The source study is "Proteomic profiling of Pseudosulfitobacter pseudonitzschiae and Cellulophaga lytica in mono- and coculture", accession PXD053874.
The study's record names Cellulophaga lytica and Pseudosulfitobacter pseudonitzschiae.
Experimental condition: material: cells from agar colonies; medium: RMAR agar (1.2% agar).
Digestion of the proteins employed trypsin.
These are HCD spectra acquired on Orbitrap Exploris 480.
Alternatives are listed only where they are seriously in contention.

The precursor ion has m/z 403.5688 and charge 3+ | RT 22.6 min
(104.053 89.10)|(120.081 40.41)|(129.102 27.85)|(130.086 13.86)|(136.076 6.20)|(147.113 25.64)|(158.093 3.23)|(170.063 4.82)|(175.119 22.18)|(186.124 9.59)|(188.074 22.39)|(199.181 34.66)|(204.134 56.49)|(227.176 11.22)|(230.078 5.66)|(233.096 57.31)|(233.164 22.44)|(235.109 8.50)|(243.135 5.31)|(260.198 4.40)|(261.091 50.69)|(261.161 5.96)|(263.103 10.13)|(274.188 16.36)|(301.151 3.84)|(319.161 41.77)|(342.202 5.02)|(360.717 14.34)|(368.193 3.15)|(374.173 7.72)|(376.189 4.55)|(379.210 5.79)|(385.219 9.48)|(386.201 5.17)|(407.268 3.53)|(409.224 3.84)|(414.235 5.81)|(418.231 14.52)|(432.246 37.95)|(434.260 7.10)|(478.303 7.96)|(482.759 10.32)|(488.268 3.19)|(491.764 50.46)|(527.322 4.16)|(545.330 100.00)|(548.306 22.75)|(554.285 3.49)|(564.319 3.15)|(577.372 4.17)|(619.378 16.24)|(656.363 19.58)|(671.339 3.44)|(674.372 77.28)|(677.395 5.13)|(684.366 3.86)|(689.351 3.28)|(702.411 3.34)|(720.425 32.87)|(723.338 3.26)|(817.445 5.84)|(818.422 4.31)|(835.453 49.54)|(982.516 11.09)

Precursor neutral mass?
Take the m/z, subtract 1.00728, multiply what remains by 3, and you get 1207.685 Da.

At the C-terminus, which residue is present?
Lysine (K)

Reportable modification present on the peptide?
None to report.

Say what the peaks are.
[(147.113, "y1"), (260.198, "y2"), (434.260, "y4"), (619.378, "y6"), (720.425, "y7"), (360.717, "y7++"), (835.453, "y8"), (418.231, "y8++"), (982.516, "y9"), (491.764, "y9++"), (548.306, "y10++"), (227.176, "b2"), (129.102, "y1-H2O"), (130.086, "y1-NH3"), (545.330, "y5-NH3"), (702.411, "y7-H2O"), (817.445, "y8-H2O"), (818.422, "y8-NH3"), (409.224, "y8-H2O++"), (482.759, "y9-H2O++"), (199.181, "a2"), (186.124, "int GK"), (233.164, "int LF-CO"), (235.109, "int FD-CO"), (261.161, "int LF"), (263.103, "int FD"), (376.189, "int LFD"), (120.081, "imm(F)")]

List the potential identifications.
ILFDTGKSSIK (confidence 0.99)

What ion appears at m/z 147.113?
m/z: 147.113 | Ion: y1 | Description: the last residue (K), charge 1+

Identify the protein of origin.
OmpA/MotB domain protein (Celly_1243, F0RGP2, Cellulophaga lytica), residues 348 to 358.

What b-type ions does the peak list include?
b2.

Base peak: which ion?
The ion y5-NH3 gives the peak at m/z 545.330; it corresponds to the last 5 residues (KSSIK), charge 1+ after loss of ammonia.